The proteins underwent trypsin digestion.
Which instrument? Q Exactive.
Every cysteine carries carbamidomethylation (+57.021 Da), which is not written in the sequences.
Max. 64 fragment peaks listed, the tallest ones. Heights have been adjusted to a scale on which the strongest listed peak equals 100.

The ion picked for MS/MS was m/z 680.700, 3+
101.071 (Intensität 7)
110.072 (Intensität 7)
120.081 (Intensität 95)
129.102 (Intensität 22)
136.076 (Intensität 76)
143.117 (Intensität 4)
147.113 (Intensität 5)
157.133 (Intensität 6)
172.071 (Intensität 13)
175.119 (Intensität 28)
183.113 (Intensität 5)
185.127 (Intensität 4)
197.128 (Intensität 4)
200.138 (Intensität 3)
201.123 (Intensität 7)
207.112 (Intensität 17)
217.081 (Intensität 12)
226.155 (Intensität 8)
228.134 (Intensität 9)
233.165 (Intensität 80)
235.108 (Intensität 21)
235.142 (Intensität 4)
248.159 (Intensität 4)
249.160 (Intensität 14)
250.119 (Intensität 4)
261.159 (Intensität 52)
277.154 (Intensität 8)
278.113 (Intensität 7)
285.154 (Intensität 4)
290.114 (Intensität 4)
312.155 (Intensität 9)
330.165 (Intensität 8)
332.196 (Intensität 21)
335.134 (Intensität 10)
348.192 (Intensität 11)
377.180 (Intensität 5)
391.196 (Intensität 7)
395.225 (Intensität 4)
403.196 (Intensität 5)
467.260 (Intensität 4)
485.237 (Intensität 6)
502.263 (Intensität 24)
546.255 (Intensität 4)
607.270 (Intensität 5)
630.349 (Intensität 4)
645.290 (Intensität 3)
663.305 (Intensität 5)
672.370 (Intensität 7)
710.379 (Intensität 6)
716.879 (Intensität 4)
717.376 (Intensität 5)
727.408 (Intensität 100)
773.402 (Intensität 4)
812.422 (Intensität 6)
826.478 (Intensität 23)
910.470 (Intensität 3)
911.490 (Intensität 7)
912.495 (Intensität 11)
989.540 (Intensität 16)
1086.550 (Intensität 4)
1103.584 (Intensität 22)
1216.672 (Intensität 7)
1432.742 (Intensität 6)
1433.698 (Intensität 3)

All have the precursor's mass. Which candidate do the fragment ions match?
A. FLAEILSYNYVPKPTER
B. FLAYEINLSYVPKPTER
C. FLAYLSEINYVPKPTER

It's C: FLAYLSEINYVPKPTER. Count the b and y ions that match: 9 for A, 9 for B and 12 for C.

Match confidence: secure
Assignments:
* 175.119 = y1
* 502.263 = y4
* 630.349 = y5
* 727.408 = y6
* 826.478 = y7
* 989.540 = y8
* 1103.584 = y9
* 1216.672 = y10
* 1432.742 = y12
* 716.879 = y12(2+)
* 261.159 = b2
* 332.196 = b3
* 485.237 = y4-NH3
* 710.379 = y6-NH3
* 1086.550 = y9-NH3
* 233.165 = a2
* 157.133 = LA-CO internal
* 183.113 = LS-H2O internal
* 185.127 = LA internal
* 197.128 = VP internal
* 200.138 = IN-CO internal
* 201.123 = LS internal
* 207.112 = AY-CO internal
* 217.081 = SE internal
* 226.155 = PK internal
* 228.134 = IN internal
* 235.108 = AY internal
* 249.160 = YL-CO internal
* 250.119 = NY-CO internal
* 277.154 = YL internal
* 278.113 = NY internal
* 312.155 = LSE-H2O internal
* 330.165 = LSE internal
* 348.192 = LAY internal
* 377.180 = NYV internal
* 391.196 = INY internal
* 120.081 = imm(F)
* 136.076 = imm(Y)
* 717.376 = y12(2+) iso1